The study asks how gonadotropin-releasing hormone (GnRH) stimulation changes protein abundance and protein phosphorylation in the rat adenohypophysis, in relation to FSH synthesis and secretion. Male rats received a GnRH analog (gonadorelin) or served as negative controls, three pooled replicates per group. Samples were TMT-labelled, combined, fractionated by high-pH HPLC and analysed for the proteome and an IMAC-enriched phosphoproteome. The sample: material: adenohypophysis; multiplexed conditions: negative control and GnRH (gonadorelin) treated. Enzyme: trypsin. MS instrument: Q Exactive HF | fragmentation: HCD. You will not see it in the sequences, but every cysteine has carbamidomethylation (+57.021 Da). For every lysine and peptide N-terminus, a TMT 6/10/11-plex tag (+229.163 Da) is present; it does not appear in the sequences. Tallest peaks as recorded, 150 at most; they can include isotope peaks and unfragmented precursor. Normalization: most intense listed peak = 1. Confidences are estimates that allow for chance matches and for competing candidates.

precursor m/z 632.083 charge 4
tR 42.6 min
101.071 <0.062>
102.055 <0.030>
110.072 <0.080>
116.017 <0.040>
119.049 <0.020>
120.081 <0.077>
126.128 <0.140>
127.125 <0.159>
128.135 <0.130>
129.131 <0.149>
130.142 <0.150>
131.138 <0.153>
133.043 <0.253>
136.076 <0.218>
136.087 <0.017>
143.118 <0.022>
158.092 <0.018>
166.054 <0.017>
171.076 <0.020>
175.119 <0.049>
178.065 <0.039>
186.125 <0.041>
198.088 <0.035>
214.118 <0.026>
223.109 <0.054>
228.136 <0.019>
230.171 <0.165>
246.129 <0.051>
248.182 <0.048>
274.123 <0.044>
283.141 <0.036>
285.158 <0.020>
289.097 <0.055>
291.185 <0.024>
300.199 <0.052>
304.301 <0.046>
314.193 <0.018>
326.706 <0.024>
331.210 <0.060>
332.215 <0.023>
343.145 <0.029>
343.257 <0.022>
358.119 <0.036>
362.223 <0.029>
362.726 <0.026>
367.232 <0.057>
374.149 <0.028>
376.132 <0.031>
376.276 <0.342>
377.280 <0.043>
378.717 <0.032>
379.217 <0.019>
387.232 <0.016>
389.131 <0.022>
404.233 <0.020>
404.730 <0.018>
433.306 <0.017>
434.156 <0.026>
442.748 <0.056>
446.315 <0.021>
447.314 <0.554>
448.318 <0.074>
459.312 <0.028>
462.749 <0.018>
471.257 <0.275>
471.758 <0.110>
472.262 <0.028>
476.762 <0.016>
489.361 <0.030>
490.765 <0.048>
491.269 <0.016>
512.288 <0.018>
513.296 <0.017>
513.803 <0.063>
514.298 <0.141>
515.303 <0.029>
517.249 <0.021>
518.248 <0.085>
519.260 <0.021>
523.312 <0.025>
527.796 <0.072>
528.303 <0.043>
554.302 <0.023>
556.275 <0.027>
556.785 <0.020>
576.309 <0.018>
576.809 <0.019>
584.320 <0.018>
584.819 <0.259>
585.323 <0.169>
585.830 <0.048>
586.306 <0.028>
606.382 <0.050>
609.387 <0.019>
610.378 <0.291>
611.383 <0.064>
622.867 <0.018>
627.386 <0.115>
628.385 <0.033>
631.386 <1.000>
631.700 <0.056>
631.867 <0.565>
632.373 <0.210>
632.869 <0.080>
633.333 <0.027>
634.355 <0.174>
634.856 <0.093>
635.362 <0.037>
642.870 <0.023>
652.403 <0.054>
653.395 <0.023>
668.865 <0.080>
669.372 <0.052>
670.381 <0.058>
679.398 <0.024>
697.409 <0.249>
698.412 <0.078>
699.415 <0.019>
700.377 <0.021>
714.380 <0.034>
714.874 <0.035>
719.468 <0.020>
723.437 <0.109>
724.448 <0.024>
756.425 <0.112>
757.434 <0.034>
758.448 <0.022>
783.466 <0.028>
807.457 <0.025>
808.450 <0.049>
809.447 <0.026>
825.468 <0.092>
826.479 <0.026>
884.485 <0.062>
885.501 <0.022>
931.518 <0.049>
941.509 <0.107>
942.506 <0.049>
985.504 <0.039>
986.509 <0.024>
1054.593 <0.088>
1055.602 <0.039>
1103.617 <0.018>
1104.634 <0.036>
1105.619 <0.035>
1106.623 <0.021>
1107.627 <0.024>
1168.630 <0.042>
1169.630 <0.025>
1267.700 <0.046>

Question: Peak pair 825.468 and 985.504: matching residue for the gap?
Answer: A residue mass of 160.031, that of cysteine (C) with carbamidomethylation, matches the observed gap of 160.036.

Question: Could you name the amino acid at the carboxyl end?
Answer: The residue is lysine (K).

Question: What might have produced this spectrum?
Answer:
1) HFIEQGINVCLCQSYAK (confidence 99%)

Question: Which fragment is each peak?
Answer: 447.314 is y2, 376.276 is y1, 610.378 is y3, 471.257 is b6++, 584.819 is b8++, 133.043 is C(cam) immonium, 697.409 is y4, 136.076 is Y immonium, 634.355 is b9++, 585.323 is b8++ iso1, 230.171 is tag ion, 127.125 is reporter, 131.138 is reporter, 130.142 is reporter, 129.131 is reporter, 514.298 is b2, 126.128 is reporter, 128.135 is reporter, 627.386 is b3, 756.425 is b4, 471.758 is b6++ iso1, 941.509 is b6, 634.856 is b9++ iso1, 825.468 is y5, 1054.593 is b7, 110.072 is H immonium, 698.412 is y4 iso1, 120.081 is F immonium, 448.318 is y2 iso1, 527.796 is b7++, 611.383 is y3 iso1, 101.071 is Q immonium, 884.485 is b5, 367.232 is b1, 442.748 is b5++, 289.097 is internal-CQ, 246.129 is internal-CL-CO, 808.450 is y5-NH3, 942.506 is b6 iso1, 585.830 is b8++ iso2, 1267.700 is b9, 274.123 is internal-CL, 377.280 is y1 iso1, 1168.630 is b8, 186.125 is internal-NV-CO, 1055.602 is b7 iso1, 985.504 is y6, 635.362 is b9++ iso2, 358.119 is internal-CQS-H2O, 757.434 is b4 iso1, 628.385 is b3 iso1, 378.717 is b4++, 376.132 is internal-CQS, 102.055 is E immonium, 515.303 is b2 iso1, 472.262 is b6++ iso2, 374.149 is internal-NVC, 214.118 is internal-NV, 809.447 is y5-NH3 iso1, 434.156 is internal-CLC, 826.479 is y5 iso1, 1169.630 is b8 iso1, 807.457 is y5-H2O, 986.509 is y6 iso1, 679.398 is y4-H2O, 285.158 is internal-GIN, 404.233 is y5-H2O++, 576.809 is b8-NH3++ iso1, 699.415 is y4 iso2, 379.217 is b4++ iso1, 228.136 is internal-IN, 462.749 is b6-NH3++, 314.193 is b3++, 404.730 is y5-NH3++, 576.309 is b8-NH3++

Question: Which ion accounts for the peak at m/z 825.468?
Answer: At m/z 825.468: y5, corresponding to the last 5 residues (QSYAK), charge 1+.

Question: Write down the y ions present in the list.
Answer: y1, y2, y3, y4, y5 and y6.